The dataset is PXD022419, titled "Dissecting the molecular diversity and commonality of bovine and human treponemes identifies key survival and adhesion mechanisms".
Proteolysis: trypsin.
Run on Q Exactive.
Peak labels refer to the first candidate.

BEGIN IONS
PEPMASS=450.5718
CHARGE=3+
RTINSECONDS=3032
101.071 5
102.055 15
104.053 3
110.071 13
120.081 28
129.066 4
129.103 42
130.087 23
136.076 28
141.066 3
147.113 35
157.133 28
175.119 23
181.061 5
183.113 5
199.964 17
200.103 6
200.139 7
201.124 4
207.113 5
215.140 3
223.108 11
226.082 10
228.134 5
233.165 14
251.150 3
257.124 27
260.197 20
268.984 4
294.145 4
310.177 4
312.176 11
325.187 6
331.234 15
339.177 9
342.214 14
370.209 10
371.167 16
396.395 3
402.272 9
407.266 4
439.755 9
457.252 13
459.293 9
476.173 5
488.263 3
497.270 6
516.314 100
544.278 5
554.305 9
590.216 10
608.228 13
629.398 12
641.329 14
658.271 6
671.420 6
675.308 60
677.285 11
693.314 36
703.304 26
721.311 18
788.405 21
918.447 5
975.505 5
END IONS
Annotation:
* 147.113 = y1
* 260.197 = y2
* 331.234 = y3
* 402.272 = y4
* 459.293 = y5
* 516.314 = y6
* 629.398 = y7
* 497.270 = y11²⁺
* 608.228 = b6
* 721.311 = b7
* 129.103 = y1-H2O
* 130.087 = y1-NH3
* 488.263 = y11-H2O²⁺
* 226.082 = b2-H2O
* 476.173 = b4-H2O
* 590.216 = b6-H2O
* 703.304 = b7-H2O
* 102.055 = a1
* 693.314 = a7
* 200.103 = int GAA
* 228.134 = int GGL
* 257.124 = int GGAA
Leading candidate: ENIDGGLIGGAALK and a sodium ion in place of a proton (+21.982 Da), position not fixed by the fragments (prob. 0.90)
Neutral mass: 1348.694 Da